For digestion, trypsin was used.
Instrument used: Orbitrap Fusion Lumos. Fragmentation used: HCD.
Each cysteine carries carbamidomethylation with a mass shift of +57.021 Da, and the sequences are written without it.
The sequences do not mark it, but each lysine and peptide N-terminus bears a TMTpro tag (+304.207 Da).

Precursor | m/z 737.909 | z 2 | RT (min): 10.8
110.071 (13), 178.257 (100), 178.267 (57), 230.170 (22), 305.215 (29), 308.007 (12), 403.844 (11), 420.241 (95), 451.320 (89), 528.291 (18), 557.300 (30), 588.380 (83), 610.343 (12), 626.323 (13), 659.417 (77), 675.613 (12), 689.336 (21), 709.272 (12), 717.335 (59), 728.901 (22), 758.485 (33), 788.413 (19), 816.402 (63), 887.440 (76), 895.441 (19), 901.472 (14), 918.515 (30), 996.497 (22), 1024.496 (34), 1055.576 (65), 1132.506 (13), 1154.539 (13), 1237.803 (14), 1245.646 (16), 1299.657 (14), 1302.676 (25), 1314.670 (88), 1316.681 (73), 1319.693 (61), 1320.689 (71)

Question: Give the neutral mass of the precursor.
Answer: 1473.803 Da = 2 × (m/z − 1.00728).

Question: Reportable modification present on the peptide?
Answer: No modification to report.

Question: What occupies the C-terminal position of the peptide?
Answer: The residue is lysine (K).

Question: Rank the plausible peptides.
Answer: DHCVAHK - almost certain, 99%

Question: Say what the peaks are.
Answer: 110.071 (immonium H); 305.215 (intact tag); 420.241 (b1); 451.320 (y1); 528.291 (y6^2+); 557.300 (b2); 588.380 (y2); 659.417 (y3); 689.336 (a3); 717.335 (b3); 728.901 (p-H2O^2+); 758.485 (y4); 816.402 (b4); 887.440 (b5); 918.515 (y5); 996.497 (a6); 1024.496 (b6); 1055.576 (y6)